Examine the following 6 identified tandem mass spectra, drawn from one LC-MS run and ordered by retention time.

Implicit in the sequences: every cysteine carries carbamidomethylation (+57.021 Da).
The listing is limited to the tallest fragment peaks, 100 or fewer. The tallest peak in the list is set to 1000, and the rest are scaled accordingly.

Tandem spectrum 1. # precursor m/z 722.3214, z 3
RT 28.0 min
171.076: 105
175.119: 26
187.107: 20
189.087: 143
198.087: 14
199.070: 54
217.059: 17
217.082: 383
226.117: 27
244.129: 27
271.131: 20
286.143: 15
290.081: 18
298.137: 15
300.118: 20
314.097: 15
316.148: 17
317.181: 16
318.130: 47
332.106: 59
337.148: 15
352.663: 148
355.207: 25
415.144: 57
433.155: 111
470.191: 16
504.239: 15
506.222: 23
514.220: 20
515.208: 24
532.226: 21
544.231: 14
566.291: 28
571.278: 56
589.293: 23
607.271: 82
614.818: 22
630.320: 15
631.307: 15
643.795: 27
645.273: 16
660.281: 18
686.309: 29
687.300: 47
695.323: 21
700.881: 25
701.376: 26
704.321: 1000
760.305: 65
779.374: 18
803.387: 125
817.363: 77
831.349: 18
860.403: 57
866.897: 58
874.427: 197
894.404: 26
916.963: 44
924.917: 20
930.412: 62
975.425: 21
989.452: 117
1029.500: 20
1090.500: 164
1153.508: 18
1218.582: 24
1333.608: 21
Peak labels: 506.222 y4, 607.271 y5, 704.321 y6, 352.663 y6++, 803.387 y7, 874.427 y8, 989.452 y9, 1090.500 y10, 1218.582 y11, 1333.608 y12, 817.363 y15++, 866.897 y16++, 217.082 b2, 318.130 b3, 433.155 b4, 532.226 b5, 332.106 y3-H2O, 686.309 y6-H2O, 687.300 y6-NH3, 199.070 b2-H2O, 300.118 b3-H2O, 415.144 b4-H2O, 514.220 b5-H2O, 189.087 a2, 244.129 int. DK, 298.137 int. TDV-H2O, 316.148 int. TDV, 355.207 int. PTR
Potential peptides:
- TDTDVGNEDKTDAVPTRSED (prob. 0.99)

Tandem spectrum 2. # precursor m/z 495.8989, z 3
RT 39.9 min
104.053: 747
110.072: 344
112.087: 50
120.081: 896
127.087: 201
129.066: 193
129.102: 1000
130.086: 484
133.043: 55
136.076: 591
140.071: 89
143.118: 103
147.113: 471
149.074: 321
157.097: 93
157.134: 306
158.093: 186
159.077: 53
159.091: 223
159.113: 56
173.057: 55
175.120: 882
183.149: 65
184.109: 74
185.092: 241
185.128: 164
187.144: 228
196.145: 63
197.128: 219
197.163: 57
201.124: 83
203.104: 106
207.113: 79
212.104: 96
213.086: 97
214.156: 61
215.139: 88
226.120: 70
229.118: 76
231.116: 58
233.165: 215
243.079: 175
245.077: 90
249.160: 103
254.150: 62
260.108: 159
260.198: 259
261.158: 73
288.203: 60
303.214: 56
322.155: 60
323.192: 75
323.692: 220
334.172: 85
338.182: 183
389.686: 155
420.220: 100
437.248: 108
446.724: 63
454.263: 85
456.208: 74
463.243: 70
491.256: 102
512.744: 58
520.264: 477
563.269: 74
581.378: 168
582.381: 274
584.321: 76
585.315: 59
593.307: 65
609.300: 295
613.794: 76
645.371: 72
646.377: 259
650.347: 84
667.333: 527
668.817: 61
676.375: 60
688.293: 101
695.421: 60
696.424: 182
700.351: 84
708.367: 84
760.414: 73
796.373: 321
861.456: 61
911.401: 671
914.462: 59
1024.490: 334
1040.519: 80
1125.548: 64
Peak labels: 175.120 y1, 303.214 y2, 463.243 y3, 520.264 y4, 667.333 y5, 334.172 y5++, 796.373 y6, 911.401 y7, 456.208 y7++, 1024.490 y8, 512.744 y8++, 1125.548 y9, 563.269 y9++, 613.794 y10++, 260.108 b2, 158.093 y1-NH3, 389.686 y6-H2O++, 668.817 y11-H2O++, 243.079 b2-NH3, 104.053 imm M, 112.087 imm R-NH3, 120.081 imm F, 133.043 imm C(cam)
Potential peptides:
- MQTTLDEFGCKR (prob. 0.99)

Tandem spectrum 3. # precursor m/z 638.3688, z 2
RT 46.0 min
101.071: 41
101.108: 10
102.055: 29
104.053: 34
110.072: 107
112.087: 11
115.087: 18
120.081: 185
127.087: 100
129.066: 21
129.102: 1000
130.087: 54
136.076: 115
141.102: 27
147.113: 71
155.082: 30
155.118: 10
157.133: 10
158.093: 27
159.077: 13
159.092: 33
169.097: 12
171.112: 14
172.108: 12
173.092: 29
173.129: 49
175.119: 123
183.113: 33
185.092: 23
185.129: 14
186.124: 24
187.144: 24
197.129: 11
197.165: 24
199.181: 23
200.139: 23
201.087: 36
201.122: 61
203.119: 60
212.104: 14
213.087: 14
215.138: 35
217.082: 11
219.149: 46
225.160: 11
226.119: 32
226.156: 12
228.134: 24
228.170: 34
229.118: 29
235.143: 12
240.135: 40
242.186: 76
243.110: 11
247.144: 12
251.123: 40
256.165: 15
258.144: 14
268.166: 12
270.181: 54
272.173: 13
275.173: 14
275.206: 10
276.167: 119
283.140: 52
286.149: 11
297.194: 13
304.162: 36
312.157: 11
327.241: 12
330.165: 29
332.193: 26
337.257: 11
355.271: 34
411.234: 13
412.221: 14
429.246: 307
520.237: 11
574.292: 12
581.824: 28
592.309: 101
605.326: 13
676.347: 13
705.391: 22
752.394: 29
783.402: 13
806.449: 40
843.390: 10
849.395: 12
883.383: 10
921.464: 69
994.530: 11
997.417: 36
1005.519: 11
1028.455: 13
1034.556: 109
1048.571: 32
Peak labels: 147.113 y1, 275.173 y2, 332.193 y3, 429.246 y4, 592.309 y5, 705.391 y6, 806.449 y7, 921.464 y8, 1034.556 y9, 581.824 y10++, 242.186 b2, 355.271 b3, 129.102 y1-H2O, 130.087 y1-NH3, 258.144 y2-NH3, 411.234 y4-H2O, 412.221 y4-NH3, 225.160 b2-NH3, 337.257 b3-H2O, 283.140 int. PGQ, 312.157 int. LDT-H2O, 330.165 int. LDT, 101.071 imm Q, 101.108 imm K, 136.076 imm Y
Potential peptides:
- LKLDTIYPGQK (prob. 0.99)

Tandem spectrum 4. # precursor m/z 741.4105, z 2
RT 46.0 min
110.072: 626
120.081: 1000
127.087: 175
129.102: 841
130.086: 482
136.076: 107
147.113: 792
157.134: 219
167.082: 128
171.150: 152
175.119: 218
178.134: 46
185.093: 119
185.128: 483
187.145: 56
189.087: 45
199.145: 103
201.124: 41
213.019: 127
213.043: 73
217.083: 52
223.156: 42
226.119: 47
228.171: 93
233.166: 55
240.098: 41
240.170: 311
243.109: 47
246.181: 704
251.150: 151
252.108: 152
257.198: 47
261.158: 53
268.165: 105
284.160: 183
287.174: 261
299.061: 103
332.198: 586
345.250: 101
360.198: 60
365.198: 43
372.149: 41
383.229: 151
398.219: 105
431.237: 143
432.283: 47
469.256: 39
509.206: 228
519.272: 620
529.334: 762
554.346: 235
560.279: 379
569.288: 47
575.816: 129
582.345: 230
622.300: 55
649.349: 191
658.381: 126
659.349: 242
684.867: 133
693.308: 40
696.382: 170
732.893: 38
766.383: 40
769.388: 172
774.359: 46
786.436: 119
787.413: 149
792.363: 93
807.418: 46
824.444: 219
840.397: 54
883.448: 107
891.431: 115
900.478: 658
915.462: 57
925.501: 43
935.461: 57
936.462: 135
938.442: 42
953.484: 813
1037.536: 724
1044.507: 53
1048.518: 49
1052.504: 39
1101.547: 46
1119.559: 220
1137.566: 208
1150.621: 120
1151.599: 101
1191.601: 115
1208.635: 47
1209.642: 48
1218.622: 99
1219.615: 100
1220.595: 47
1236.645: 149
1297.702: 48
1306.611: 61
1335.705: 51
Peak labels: 147.113 y1, 246.181 y2, 345.250 y3, 432.283 y4, 529.334 y5, 658.381 y6, 786.436 y7, 900.478 y8, 1037.536 y9, 519.272 y9++, 1150.621 y10, 575.816 y10++, 1297.702 y11, 649.349 y11++, 684.867 y12++, 185.128 b2, 332.198 b3, 582.345 b5, 696.382 b6, 824.444 b7, 953.484 b8, 1137.566 b10, 569.288 b10++, 1236.645 b11, 1335.705 b12, 129.102 y1-H2O, 130.086 y1-NH3, 228.171 y2-H2O, 883.448 y8-NH3, 807.418 b7-NH3, 936.462 b8-NH3, 1119.559 b10-H2O, 560.279 b10-H2O++, 1218.622 b11-H2O, 1219.615 b11-NH3, 659.349 b12-H2O++, 157.134 a2, 554.346 a5, 1208.635 a11, 732.893 precursor-NH3++, 167.082 int. PS-H2O, 171.150 int. VV-CO, 185.093 int. PS, 199.145 int. VV, 223.156 int. LH-CO, 233.166 int. FL-CO, 243.109 int. NQ, 251.150 int. LH, 252.108 int. HN, 261.158 int. FL, 284.160 int. PSV, 372.149 int. NQE, 383.229 int. PSVV, 398.219 int. FLH, 469.256 int. AFLH, 110.072 imm H, 120.081 imm F, 1209.642 a11 isotope
Potential peptides:
- LAFLHNQEPSVVK (prob. 0.99)

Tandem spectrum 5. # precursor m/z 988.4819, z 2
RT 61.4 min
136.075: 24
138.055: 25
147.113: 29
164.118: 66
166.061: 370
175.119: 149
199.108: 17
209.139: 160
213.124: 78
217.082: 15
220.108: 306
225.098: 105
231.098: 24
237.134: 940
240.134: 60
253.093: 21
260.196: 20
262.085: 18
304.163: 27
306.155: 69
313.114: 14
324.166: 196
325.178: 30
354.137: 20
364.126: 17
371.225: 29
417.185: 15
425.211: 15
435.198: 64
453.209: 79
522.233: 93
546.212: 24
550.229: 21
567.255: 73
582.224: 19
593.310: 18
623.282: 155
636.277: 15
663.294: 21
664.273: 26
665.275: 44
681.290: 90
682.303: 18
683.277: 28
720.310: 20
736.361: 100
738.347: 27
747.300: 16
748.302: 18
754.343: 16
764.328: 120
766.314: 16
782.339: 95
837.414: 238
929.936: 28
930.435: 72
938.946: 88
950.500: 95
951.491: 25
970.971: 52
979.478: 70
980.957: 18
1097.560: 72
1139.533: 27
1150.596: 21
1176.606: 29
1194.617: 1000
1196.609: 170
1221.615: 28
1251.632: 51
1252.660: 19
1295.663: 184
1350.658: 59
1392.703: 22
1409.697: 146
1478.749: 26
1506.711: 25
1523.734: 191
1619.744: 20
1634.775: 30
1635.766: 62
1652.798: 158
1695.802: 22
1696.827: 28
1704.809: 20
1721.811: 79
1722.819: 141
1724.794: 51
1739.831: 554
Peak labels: 175.119 y1, 304.163 y2, 435.198 y3, 522.233 y4, 623.282 y5, 736.361 y6, 837.414 y7, 950.500 y8, 1097.560 y9, 1194.617 y10, 1295.663 y11, 1409.697 y12, 1523.734 y13, 1652.798 y14, 1739.831 y15, 938.946 y16++, 237.134 b2, 324.166 b3, 453.209 b4, 567.255 b5, 681.290 b6, 782.339 b7, 1139.533 b10, 417.185 y3-H2O, 1176.606 y10-H2O, 1392.703 y12-NH3, 1506.711 y13-NH3, 1634.775 y14-H2O, 1635.766 y14-NH3, 1721.811 y15-H2O, 1722.819 y15-NH3, 929.936 y16-H2O++, 930.435 y16-NH3++, 306.155 b3-H2O, 550.229 b5-NH3, 663.294 b6-H2O, 664.273 b6-NH3, 764.328 b7-H2O, 209.139 a2, 425.211 a4, 754.343 a7, 979.478 precursor-H2O++, 199.108 int. TP, 217.082 int. SE, 225.098 int. HS, 354.137 int. HSE
Potential peptides:
- VHSENNTPFLTITSMER (prob. 0.99)

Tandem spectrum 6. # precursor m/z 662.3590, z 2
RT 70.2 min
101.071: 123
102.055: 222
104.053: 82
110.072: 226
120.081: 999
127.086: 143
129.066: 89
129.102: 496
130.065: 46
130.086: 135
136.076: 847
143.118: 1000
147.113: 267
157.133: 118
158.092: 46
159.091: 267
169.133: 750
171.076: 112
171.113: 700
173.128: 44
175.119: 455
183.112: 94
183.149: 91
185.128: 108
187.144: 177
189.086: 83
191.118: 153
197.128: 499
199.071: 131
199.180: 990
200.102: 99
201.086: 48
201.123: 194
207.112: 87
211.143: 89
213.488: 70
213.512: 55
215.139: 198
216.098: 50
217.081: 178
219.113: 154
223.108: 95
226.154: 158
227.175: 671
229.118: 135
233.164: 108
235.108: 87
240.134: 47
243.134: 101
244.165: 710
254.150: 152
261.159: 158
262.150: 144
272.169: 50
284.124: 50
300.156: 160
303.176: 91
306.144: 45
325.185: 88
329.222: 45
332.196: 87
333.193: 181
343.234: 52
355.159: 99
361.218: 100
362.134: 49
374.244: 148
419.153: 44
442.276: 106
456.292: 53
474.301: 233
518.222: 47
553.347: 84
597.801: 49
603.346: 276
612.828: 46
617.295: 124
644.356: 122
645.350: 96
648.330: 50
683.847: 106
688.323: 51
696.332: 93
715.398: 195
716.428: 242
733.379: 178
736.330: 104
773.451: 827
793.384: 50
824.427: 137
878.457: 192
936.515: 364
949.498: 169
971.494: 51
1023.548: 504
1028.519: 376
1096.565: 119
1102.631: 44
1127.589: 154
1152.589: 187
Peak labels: 147.113 y1, 333.193 y2, 824.427 y6, 971.494 y7, 1028.519 y8, 1127.589 y9, 612.828 y10++, 197.128 b2, 129.102 y1-H2O, 130.086 y1-NH3, 169.133 a2, 254.150 int. PVG, 101.071 imm Q, 120.081 imm F, 136.076 imm Y, 159.091 imm W
Potential peptides:
- VPVGFYTQVWK (prob. 0.98)
Apparently also in the isolation window: GLESYGLEIVSR (2+, m/z 661.85): 171.113 b2, 175.119 y1, 262.150 y2, 300.156 b3, 361.218 y3, 474.301 y4, 603.346 y5, 716.428 y6, 773.451 y7, 936.515 y8, 1023.548 y9, 1152.589 y10

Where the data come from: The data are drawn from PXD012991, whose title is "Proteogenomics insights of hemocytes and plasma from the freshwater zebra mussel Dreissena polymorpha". The sample is from Dreissena polymorpha. The proteins underwent trypsin digestion. The mass spectrometer was Q Exactive.